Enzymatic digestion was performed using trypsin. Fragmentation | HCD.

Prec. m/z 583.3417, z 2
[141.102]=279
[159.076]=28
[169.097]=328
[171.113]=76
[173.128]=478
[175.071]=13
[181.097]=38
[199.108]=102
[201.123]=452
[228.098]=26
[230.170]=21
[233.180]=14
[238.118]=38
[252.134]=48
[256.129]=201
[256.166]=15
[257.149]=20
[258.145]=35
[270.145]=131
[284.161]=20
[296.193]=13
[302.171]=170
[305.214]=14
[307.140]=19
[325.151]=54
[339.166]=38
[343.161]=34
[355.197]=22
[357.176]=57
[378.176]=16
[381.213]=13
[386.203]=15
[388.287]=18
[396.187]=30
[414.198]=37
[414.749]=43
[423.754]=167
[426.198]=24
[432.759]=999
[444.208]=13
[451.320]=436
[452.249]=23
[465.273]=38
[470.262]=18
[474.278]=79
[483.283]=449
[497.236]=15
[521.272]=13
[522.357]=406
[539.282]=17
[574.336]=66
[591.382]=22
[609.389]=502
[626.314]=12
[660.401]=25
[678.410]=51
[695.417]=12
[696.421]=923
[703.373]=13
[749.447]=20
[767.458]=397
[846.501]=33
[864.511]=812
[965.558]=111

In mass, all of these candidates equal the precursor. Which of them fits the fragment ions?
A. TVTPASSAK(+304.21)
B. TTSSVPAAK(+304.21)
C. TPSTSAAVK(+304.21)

The answer is A. Matching b and y ions: 12 for A, 2 for B and 2 for C.

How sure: secure, 99%
Explained peaks: int PA-CO at 141.102, int AS at 159.076, int PA at 169.097, int TP-CO at 171.113, a2 at 173.128, int SS at 175.071, int TP-H2O at 181.097, int TP at 199.108, b2 at 201.123, int PAS-H2O at 238.118, int TPA-H2O at 252.134, int PAS at 256.129, int TPA at 270.145, b3-H2O at 284.161, b3 at 302.171, intact tag at 305.214, int PASS at 343.161, int TPAS at 357.176, b4-H2O at 381.213, int PASSA at 414.198, y6-H2O^2 at 423.754, y6^2 at 432.759, y1 at 451.320, b5-H2O at 452.249, b5 at 470.262, y7-H2O^2 at 474.278, y7^2 at 483.283, y2 at 522.357, b6-H2O at 539.282, precursor-H2O^2 at 574.336, y3-H2O at 591.382, y3 at 609.389, b7-H2O at 626.314, y4-H2O at 678.410, y4 at 696.421, y5-H2O at 749.447, y5 at 767.458, y6-H2O at 846.501, y6 at 864.511, y7 at 965.558